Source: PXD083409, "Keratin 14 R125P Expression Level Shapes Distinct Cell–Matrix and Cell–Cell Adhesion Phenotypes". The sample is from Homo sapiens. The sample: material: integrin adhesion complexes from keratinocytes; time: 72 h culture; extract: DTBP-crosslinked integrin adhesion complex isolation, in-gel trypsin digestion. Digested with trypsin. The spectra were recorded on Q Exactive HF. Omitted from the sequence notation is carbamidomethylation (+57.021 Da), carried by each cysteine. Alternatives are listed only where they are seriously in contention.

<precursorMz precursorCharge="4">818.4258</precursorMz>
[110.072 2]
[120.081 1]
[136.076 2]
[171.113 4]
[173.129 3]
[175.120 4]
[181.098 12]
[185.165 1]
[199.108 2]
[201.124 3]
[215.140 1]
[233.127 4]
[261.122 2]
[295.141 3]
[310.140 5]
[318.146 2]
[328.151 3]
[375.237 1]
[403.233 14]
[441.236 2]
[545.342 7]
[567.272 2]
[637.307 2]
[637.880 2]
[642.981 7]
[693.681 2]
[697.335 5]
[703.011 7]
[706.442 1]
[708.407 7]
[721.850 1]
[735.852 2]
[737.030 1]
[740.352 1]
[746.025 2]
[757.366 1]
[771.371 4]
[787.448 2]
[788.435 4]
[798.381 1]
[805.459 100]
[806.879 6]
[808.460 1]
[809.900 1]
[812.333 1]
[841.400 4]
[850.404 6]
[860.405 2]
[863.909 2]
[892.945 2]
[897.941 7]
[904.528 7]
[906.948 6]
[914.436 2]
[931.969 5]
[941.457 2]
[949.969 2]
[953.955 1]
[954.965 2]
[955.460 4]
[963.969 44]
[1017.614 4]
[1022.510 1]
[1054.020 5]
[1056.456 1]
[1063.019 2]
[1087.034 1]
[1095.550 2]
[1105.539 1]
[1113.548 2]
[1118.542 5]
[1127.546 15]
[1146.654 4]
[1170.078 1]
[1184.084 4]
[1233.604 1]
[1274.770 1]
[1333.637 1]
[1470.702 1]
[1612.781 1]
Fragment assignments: y7 at 805.459; b18^2+ at 963.969; b21^2+ at 1127.546; y7^2+ at 403.233; int(PT-H2O) at 181.098; b17-H2O^2+ at 897.941; y8 at 904.528; y6 at 708.407; y5 at 545.342; b18^3+ at 642.981; b16^2+ at 850.404; b17^2+ at 906.948; b21-H2O^2+ at 1118.542; b20-H2O^2+ at 1054.020; int(PTE-H2O) at 310.140; y9 at 1017.614; int(GL) at 171.113; y1 at 175.120; b22^2+ at 1184.084; b18-NH3^2+ at 955.460; b16-H2O^2+ at 841.400; y10 at 1146.654; int(PY-CO) at 233.127; y7-NH3 at 788.435; b14^2+ at 771.371; b2 at 201.124; int(PTE) at 328.151; a2 at 173.129; immonium Y at 136.076; b18-H2O^2+ at 954.965; b13^2+ at 735.852; int(PT) at 199.108; y7-H2O at 787.448; b20^2+ at 1063.019; b7 at 860.405; immonium H at 110.072; int(PTEL) at 441.236; b16^3+ at 567.272; int(PY) at 261.122; int(PYG) at 318.146; b15-NH3^2+ at 798.381; b12 at 1333.637; immonium F at 120.081; y3 at 375.237; b15 at 1612.781; b13 at 1470.702
Best hit: VTNNM[+15.9949]QRPGFATHAASINPTELVPYGLSLR (firm)
Chemical formula: C143H228N42O44S
Theoretical neutral mass: 3269.6615 Da
Error: +3.8 ppm
Intensity explained: 83%
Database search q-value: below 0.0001
Taxon: Homo sapiens
Observed mass: 3269.674 Da
Order not shown by the fragments: V1-T2, N3-R7, P8-T12, P19-T20, G26-L27, S28-L29